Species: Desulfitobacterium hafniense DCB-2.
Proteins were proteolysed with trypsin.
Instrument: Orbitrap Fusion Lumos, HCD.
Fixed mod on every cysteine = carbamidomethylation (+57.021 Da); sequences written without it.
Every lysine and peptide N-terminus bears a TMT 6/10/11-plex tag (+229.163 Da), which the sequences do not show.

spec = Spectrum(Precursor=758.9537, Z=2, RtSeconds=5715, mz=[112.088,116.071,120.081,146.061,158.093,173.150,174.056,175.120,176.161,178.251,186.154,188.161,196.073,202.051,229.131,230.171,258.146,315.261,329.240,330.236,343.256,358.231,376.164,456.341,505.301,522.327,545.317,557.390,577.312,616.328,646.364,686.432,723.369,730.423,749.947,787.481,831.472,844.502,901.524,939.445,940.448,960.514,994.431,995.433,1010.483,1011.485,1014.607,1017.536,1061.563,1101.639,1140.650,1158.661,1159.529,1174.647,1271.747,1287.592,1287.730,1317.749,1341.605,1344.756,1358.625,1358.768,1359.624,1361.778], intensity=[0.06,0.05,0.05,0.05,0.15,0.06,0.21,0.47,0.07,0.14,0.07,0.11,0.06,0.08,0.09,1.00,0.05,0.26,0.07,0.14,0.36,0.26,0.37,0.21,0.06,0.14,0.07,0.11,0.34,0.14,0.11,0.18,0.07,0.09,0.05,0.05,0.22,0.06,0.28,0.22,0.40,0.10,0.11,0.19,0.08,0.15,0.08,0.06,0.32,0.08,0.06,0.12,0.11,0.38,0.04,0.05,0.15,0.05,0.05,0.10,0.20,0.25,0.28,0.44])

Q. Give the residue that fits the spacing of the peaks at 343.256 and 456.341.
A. The gap is 113.085, which matches leucine or isoleucine (L/I), residue mass 113.084.

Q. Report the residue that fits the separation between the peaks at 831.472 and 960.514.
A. The peaks are 129.042 apart, matching glutamate (E) with residue mass 129.043.

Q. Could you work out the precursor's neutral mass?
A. 1515.893 Da [(m/z − 1.00728) × 2].

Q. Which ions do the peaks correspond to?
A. 112.088 [imm. R-NH3], 158.093 [y1-NH3], 175.120 [y1], 229.131 [y2-NH3], 230.171 [intact tag], 258.146 [int GLS], 315.261 [a1], 343.256 [b1], 456.341 [b2], 557.390 [b3], 686.432 [b4], 730.423 [y8], 749.947 [precursor-H2O(2+)], 787.481 [b5], 831.472 [y9], 844.502 [b6], 901.524 [b7], 960.514 [y10], 1014.607 [b8], 1061.563 [y11], 1101.639 [b9], 1140.650 [b10-H2O], 1158.661 [b10], 1174.647 [y12], 1271.747 [b11]

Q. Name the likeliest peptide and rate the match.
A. LLTETGGLSGLAR (prob. 99%)

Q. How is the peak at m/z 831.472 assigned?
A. The peak at m/z 831.472 is y9: the last 9 residues (TGGLSGLAR), charge 1+.

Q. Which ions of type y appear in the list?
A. y1, y8, y9, y10, y11 and y12.